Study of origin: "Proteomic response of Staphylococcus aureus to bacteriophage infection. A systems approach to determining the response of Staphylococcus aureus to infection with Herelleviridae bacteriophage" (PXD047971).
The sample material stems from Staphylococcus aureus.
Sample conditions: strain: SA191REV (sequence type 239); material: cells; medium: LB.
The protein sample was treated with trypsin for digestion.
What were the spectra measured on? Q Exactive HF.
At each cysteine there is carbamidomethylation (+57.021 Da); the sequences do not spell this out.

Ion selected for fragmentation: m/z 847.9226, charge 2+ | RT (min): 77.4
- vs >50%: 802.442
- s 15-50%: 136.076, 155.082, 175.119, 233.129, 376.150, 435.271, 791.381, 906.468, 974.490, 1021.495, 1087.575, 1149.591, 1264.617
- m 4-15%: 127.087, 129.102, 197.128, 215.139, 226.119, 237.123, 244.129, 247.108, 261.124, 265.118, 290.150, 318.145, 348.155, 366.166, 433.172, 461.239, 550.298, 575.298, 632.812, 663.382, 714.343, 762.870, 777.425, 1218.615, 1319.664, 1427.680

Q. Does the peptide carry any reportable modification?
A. No modification to report.

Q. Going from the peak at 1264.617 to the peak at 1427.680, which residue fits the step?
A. The two peaks differ by 163.063; this matches tyrosine (Y), residue mass 163.063.

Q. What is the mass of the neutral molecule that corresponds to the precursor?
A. Neutral mass: 1693.831 Da; formula: (m/z − 1.00728) × 2.

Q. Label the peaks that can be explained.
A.
  175.119 y1
  435.271 y3
  550.298 y4
  663.382 y5
  777.425 y6
  906.468 y7
  1021.495 y8
  1149.591 y9
  575.298 y9++
  1264.617 y10
  632.812 y10++
  1427.680 y11
  714.343 y11++
  762.870 y12++
  791.381 y13++
  127.087 internal-GP-CO
  155.082 internal-GP
  233.129 internal-PY-CO
  244.129 internal-DK
  261.124 internal-PY
  318.145 internal-GPY
  376.150 internal-PYD
  433.172 internal-GPYD
  136.076 immonium Y

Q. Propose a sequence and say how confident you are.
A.
  IGPYDKDENIDFLR 99%

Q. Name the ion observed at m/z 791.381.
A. The ion observed at m/z 791.381 is y13++. It represents the last 13 residues (GPYDKDENIDFLR), charge 2+.